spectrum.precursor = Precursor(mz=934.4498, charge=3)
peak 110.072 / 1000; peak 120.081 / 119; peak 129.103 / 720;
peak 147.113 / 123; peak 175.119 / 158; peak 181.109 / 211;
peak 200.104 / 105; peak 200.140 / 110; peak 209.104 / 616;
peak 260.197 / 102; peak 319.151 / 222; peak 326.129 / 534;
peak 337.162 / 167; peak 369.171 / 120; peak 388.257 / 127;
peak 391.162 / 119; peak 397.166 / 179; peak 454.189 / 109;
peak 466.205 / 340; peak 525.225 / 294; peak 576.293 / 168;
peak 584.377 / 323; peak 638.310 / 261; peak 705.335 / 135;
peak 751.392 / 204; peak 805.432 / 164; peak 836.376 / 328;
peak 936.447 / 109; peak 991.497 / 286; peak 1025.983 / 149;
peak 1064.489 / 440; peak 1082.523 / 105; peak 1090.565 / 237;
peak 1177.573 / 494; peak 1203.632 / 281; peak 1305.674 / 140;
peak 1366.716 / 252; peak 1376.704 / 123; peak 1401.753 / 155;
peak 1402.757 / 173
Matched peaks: {"imm. H": 110.072, "int HA": 209.104, "b3": 326.129, "y10": 1177.573, "y9": 1064.489, "y7": 836.376, "b6": 525.225, "b7": 638.310, "int HA-CO": 181.109, "b8": 751.392, "b4": 397.166, "y5": 576.293, "int HAGA": 337.162, "y1": 175.119, "y20²⁺": 1025.983, "y11": 1305.674, "y6": 705.335, "y12": 1376.704, "a4": 369.171, "int AK": 200.140, "b5": 454.189, "y21²⁺": 1082.523, "int AGA": 200.104}
Rank 1: MGHAGALISGGADTADAKLEVMEAC(+57.02)GIR (0.99)
Modifications: carbamidomethylation on C25
Molecular formula: C115H193N35O40S3
Monoisotopic mass: 2800.3306 Da
Precursor error: -1.1 ppm
Backbone bonds with an ion: 14 of 27
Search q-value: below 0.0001
Taxon: Bordetella bronchiseptica

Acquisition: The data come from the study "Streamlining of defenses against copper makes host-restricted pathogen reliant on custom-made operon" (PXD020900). This one is from Bordetella bronchiseptica. Experimental condition: material: cells; medium: Stainer-Scholte medium. Digestion was done with trypsin. The mass spectrometer was Q Exactive.